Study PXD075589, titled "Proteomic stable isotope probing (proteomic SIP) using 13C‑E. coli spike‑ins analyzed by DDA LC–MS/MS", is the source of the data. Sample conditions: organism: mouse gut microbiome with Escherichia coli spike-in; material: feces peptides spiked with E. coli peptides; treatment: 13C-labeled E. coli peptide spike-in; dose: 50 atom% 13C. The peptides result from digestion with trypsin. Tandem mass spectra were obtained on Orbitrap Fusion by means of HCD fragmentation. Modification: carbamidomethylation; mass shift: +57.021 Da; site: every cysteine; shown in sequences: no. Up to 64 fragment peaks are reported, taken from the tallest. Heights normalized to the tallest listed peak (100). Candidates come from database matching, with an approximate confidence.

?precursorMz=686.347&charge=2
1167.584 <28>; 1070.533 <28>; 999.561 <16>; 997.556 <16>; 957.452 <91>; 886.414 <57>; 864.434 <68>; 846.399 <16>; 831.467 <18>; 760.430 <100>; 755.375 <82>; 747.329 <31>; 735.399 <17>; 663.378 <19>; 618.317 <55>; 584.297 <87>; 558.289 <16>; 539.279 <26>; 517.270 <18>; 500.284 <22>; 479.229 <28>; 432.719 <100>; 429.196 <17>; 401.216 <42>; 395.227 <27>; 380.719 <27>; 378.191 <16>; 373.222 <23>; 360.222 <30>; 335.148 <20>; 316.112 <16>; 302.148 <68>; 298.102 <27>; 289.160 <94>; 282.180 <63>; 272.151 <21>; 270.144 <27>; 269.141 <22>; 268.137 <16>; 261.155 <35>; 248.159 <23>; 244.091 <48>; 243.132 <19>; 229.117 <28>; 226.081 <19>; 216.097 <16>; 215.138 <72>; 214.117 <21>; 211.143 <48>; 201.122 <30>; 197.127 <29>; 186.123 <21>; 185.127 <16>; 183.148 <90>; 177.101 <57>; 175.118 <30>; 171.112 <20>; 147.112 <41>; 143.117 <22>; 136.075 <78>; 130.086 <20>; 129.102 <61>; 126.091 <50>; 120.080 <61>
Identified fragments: 120.080 = imm F | 175.118 = y1 | 177.101 = a2 | 282.180 = PIA internal | 289.160 = y3 | 302.148 = b3 | 378.191 = y7 2+ | 479.229 = y9 2+ | 517.270 = y5 | 584.297 = y11 2+ | 618.317 = y6 | 755.375 = y7 | 886.414 = y8 | 957.452 = y9 | 1070.533 = y10 | 1167.584 = y11
Proposed sequence: GFPIAMHTLDGGR
Probability: 99%
Alternatives: none
Modified residues: none | Theoretical neutral mass: 1370.6765 Da | Explained intensity: 35% | Bonds covered: 9 of 12 | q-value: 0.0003